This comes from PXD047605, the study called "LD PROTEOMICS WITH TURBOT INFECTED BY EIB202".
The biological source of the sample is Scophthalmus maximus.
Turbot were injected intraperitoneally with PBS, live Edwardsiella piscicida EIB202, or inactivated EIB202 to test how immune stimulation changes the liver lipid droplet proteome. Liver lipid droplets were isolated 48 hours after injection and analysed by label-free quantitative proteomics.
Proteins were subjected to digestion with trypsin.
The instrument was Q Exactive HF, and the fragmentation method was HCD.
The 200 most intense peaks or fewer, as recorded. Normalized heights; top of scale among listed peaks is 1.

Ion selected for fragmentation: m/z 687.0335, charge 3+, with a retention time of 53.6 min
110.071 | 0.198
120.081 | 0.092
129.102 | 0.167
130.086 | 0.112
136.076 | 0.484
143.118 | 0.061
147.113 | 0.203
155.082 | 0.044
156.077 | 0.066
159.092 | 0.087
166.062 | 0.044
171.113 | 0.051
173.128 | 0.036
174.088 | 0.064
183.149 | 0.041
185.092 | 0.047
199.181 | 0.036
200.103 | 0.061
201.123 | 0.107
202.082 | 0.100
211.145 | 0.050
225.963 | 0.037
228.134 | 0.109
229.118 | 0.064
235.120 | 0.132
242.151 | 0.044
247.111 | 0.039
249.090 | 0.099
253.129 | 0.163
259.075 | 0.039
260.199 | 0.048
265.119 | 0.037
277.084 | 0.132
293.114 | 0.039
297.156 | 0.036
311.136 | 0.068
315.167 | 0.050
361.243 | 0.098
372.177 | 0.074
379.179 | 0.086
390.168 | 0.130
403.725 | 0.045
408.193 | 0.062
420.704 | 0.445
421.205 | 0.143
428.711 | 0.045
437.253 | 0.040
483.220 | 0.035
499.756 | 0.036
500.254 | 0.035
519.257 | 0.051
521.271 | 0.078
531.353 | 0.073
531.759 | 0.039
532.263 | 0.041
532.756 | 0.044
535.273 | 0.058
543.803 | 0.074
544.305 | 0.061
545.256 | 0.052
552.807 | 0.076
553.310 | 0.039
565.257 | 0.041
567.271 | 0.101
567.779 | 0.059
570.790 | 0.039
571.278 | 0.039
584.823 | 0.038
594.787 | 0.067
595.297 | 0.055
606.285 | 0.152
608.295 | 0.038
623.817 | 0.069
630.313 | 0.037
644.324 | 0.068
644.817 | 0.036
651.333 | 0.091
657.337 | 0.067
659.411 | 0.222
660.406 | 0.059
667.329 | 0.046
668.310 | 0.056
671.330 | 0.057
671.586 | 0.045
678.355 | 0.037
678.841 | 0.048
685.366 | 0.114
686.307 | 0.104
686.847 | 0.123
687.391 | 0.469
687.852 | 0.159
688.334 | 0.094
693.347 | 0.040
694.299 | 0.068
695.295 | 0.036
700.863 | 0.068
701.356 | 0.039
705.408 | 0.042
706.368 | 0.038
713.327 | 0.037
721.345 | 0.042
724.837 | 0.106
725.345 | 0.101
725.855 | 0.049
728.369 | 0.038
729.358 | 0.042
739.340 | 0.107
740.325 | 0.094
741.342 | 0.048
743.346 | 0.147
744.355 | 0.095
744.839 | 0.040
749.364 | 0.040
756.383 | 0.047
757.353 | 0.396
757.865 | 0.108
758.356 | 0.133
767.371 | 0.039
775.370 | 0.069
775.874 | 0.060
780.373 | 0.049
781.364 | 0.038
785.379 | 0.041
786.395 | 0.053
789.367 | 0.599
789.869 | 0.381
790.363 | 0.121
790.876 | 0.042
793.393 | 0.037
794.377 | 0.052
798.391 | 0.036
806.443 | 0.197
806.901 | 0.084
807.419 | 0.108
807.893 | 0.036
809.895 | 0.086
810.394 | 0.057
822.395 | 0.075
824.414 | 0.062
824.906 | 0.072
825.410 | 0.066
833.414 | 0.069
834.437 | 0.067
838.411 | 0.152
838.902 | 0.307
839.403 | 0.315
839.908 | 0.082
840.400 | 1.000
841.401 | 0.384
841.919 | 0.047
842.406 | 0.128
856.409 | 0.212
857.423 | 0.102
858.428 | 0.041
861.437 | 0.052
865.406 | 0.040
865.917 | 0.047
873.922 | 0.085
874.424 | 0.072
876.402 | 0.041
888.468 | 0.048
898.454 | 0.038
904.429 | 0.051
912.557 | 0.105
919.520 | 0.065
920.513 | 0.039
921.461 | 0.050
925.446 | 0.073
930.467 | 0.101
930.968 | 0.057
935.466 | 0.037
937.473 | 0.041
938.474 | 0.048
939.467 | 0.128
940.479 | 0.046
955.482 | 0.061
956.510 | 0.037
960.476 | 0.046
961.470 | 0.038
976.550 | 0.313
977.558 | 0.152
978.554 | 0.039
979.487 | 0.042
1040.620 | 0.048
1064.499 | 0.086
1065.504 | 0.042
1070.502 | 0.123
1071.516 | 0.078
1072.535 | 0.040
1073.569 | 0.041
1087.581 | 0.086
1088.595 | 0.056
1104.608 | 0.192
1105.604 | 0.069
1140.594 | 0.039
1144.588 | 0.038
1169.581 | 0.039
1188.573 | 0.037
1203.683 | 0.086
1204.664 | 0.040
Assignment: QAQATGEAVVQGLM[+15.9949]GAAVTLK
Confidence: 99%
Other contenders: none close
Modified residues: oxidation on M14 | Calculated monoisotopic mass: 2058.0779 Da | Matched intensity: 22% | Backbone bonds with an ion: 12 of 20 | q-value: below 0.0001
Annotated peaks:
129.102,y(1)-18
130.086,y(1)-17
147.113,y(1)
200.103,b(2)
242.151,internal AAV
260.199,y(2)
311.136,b(3)-17
361.243,y(3)
403.725,y(8)^2
483.220,b(5)-17
531.353,y(5)
543.803,y(11)-18^2
544.305,y(11)-18^2+i
552.807,y(11)^2
553.310,y(11)^2+i
659.411,y(7)
668.310,b(7)-18
729.358,a(8)
739.340,b(8)-18
740.325,b(8)-17
757.353,b(8)
758.356,b(8)+i
806.443,y(8)
838.411,b(9)-18
856.409,b(9)
912.557,y(10)-64
919.520,y(9)
937.473,b(10)-18
938.474,b(10)-17
955.482,b(10)
976.550,y(10)
977.558,y(10)+i
978.554,y(10)+2i
1087.581,y(11)-17
1104.608,y(11)
1105.604,y(11)+i
1203.683,y(12)